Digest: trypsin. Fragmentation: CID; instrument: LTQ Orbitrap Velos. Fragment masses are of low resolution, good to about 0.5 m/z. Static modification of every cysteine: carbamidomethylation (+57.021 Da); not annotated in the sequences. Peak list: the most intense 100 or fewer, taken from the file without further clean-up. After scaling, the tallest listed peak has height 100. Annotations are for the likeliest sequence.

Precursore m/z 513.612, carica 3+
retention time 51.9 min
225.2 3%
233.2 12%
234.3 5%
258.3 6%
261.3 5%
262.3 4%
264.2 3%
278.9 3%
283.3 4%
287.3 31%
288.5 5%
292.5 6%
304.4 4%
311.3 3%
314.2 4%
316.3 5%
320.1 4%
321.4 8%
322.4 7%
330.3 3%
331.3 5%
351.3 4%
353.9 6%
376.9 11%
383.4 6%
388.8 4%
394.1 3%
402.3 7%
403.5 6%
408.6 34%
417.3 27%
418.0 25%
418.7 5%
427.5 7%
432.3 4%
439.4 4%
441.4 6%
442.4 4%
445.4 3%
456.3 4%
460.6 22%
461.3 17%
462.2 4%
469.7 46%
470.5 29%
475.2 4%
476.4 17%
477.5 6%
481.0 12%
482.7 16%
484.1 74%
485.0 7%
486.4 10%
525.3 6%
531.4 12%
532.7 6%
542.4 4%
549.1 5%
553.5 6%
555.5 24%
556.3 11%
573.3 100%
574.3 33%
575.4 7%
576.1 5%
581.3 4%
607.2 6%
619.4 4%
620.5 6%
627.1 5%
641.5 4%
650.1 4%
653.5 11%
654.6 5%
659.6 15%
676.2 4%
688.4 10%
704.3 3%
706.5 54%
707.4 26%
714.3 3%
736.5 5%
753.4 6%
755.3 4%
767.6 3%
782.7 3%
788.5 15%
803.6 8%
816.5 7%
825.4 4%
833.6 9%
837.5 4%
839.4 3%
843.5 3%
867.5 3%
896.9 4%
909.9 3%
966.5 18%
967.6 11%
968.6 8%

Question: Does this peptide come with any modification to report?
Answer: Negative.

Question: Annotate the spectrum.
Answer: y4 = 476.4, y5 = 573.3, y5^2 = 287.3, y6 = 736.5, y7 = 833.6, y7^2 = 417.3, y8^2 = 460.6, b5 = 619.4, b6 = 706.5, b7 = 803.6, b8 = 966.5, b8^2 = 484.1, y5-18 = 555.5, a2 = 264.2, y12^2 or b6-18 = 688.4, y4 isotope = 477.5, y5-18 isotope = 556.3, y5 isotope = 574.3, b6 isotope = 707.4, b8 isotope = 967.6

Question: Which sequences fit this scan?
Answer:
* YKVDLSPYPTISR | 0.99

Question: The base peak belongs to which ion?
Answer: The ion y5 accounts for m/z 573.3: the last 5 residues (PTISR), charge 1+.